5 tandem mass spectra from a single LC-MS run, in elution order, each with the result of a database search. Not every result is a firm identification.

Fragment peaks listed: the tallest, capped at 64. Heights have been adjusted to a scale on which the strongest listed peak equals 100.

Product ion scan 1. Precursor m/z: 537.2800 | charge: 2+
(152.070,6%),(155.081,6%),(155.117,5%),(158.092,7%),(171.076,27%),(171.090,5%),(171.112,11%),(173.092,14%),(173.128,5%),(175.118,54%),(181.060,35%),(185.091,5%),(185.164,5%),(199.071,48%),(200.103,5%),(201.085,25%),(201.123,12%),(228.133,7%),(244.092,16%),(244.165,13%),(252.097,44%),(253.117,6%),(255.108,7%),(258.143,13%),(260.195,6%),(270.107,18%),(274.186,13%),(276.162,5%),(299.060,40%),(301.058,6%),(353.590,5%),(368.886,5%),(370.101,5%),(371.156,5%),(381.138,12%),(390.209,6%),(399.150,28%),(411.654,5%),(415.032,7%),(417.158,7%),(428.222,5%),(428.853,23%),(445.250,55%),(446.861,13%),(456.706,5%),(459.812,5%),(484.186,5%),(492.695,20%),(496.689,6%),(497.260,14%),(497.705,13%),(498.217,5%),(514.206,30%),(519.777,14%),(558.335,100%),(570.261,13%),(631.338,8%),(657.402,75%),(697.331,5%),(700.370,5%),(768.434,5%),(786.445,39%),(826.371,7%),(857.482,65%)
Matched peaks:
  558.335 y5
  657.402 y6
  857.482 y8
  445.250 y4
  175.118 y1
  199.071 b2-H2O
  786.445 y7
  399.150 b4-H2O
  201.085 int. AE
  270.107 b3-H2O
  173.092 int. AE-CO
  417.158 b4
  158.092 y1-NH3
  768.434 y7-H2O
  498.217 b5-H2O
  200.103 int. AQ
  428.222 y4-NH3
Leading candidate: [+42.0106]-SSAEVIAQAR (0.90)
Formula: C44H76N14O17
Protein: Dihydropyrimidinase-related protein 2 (DPYSL2, Q16555)

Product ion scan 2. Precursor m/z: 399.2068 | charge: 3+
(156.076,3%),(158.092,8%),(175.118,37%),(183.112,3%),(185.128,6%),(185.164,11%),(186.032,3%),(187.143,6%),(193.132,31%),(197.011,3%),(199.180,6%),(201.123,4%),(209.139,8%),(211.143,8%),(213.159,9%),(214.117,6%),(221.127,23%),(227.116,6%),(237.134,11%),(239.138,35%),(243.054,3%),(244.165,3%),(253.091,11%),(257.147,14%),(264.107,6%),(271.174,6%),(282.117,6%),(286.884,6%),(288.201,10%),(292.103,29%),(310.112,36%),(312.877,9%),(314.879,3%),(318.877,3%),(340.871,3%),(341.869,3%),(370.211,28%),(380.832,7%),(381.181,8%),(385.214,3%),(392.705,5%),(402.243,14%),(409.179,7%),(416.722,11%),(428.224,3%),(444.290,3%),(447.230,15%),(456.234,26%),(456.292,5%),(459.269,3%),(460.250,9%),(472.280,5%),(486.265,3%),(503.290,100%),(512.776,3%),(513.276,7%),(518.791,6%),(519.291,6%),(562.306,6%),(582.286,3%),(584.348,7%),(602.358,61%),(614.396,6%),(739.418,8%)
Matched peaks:
  503.290 y4
  602.358 y5
  175.118 y1
  310.112 int. GDH
  370.211 y6++
  456.234 y8++
  447.230 y8-H2O++
  257.147 a2
  402.243 y3
  237.134 int. HV
  253.091 int. DH
  288.201 y2
  158.092 y1-NH3
  739.418 y6
  209.139 int. HV-CO
  409.179 int. GDHV
  584.348 y5-H2O
  271.174 y2-NH3
  201.123 int. VT
  183.112 int. VT-H2O
  385.214 y3-NH3
  486.265 y4-NH3
  512.776 y9++
Leading candidate: [+42.0106]-ELGDHVTNLR (0.99)
Formula: C50H82N16O18
Protein: Ferritin heavy chain (FTH1, P02794)

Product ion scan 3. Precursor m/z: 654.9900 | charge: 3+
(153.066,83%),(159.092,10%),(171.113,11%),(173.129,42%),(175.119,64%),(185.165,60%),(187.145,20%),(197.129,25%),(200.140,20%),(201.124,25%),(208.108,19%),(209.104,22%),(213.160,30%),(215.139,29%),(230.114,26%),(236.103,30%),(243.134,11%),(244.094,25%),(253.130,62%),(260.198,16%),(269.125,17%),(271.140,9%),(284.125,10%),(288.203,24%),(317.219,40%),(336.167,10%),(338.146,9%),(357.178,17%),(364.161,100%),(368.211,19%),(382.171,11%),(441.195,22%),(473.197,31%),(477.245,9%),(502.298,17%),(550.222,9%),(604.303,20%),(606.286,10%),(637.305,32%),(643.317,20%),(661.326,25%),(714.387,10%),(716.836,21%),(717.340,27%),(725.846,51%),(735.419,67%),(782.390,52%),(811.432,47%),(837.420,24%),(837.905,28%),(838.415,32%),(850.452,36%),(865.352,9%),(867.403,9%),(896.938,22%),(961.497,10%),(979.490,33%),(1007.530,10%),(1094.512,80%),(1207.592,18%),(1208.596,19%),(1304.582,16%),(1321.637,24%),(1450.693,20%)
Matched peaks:
  153.066 b2-H2O
  1094.512 y9
  735.419 y6
  782.390 y13++
  725.846 y12++
  317.219 y3
  850.452 y7
  979.490 y8
  215.139 int. IE-CO
  837.905 y14-NH3++
  717.340 y12-NH3++
  230.114 int. TQ
  244.094 int. EN
  661.326 y11++
  1321.637 y11
  837.420 y14-H2O++
  896.938 y15++
  716.836 y12-H2O++
  1450.693 y12
  604.303 y10++
  1208.596 y10 isotope
  368.211 y6++
  1207.592 y10
  357.178 int. IEN
  260.198 y2
  243.134 int. IE
  171.113 int. GL
  382.171 b4-H2O
Leading candidate: [+42.0106]-AGTQIENIDEDFRDGLK (0.90)
Formula: C83H131N23O32
Protein: Alpha-actinin-4 (ACTN4, O43707)

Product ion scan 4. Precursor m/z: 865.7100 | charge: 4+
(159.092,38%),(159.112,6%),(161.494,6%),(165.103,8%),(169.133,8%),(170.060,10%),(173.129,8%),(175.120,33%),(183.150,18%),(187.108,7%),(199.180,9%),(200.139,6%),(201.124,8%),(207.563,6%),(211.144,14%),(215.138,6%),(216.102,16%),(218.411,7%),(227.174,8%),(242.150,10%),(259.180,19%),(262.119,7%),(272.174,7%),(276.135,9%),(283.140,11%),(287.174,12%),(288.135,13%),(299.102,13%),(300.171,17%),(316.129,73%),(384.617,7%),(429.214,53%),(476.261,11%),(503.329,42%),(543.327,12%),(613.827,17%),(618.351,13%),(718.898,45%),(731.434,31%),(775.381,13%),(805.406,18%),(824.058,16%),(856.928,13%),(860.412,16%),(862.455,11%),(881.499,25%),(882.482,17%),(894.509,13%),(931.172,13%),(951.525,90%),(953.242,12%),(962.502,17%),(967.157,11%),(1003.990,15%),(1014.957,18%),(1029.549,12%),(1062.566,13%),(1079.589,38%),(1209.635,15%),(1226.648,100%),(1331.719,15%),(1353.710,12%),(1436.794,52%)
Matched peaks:
  1226.648 y10
  951.525 y8
  316.129 b2
  429.214 b3
  1436.794 y12
  718.898 y12++
  503.329 y4
  1079.589 y9
  159.092 imm(W)
  175.120 y1
  731.434 y6
  183.150 int. PI-CO
  613.827 y10++
  1331.719 y23++
  1209.635 y10-NH3
  1003.990 b17-NH3++
  211.144 int. PI
  1062.566 y9-NH3
  288.135 a2
  894.509 y7
  618.351 y5
  476.261 y8++
  242.150 int. LQ
  199.180 int. LL-CO
  276.135 int. FQ
  173.129 int. SL-CO
  227.174 int. LL
  201.124 int. SL
  200.139 y3-NH3++
Leading candidate: WELLQQMN[+0.9840]VGTRPINLEPIFQGYIDSLKR (0.30); alternatively WELLQQMNVGTRPIN[+0.9840]LEPIFQGYIDSLKR (0.30); alternatively WELLQQMNVGTRPINLEPIFQGYIDSLKR via the M+1 peak (0.15); alternatively WELLQQ[+0.9840]MNVGTRPINLEPIFQGYIDSLKR (0.05)

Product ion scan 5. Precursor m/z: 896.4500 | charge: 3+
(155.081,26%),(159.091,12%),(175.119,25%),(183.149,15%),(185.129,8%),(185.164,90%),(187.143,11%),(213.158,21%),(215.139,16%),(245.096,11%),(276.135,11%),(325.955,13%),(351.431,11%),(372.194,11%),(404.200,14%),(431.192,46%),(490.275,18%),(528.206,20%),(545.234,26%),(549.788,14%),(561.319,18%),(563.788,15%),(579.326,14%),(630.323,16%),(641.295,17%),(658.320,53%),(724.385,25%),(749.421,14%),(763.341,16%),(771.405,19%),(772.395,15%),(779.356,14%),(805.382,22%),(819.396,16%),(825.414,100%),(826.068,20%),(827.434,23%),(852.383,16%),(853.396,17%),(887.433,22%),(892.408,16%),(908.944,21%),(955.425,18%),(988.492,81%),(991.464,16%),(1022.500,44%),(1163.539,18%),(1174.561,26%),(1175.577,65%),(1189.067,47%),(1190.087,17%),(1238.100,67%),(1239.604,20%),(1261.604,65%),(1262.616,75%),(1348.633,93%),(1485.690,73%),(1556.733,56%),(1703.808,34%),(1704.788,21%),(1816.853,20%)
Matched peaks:
  825.414 y7
  1348.633 y11
  185.164 a2
  988.492 y8
  1262.616 y10 isotope
  1485.690 y12
  1238.100 y21++
  1261.604 y10
  1556.733 y13
  431.192 int. PGFE
  1703.808 y14
  1174.561 y9
  155.081 int. PG
  175.119 y1
  724.385 y6
  908.944 y15++
  213.158 b2
  1816.853 y15
  561.319 y5
  490.275 y4
  159.091 imm(W)
Leading candidate: VLPGFEN[+0.9840]ILFAHSSWYTYAAMLR (0.85); alternatively VLPGFENILFAHSSWYTYAAMLR via the M+1 peak (0.15)
Formula: C128H183N29O33S
Protein: Phospholipase B-like 1 (PLBD1, Q6P4A8)

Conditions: The specimen is from Homo sapiens. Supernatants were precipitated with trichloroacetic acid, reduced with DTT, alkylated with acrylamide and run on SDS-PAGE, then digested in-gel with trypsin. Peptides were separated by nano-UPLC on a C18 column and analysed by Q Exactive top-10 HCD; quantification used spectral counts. Sample details: material: monocyte culture supernatant (secretome); method: SDS-PAGE in-gel digest, nanoLC-MS/MS Q Exactive HCD, label-free. Peptides were generated by digestion with trypsin. MS/MS fragmentation: HCD.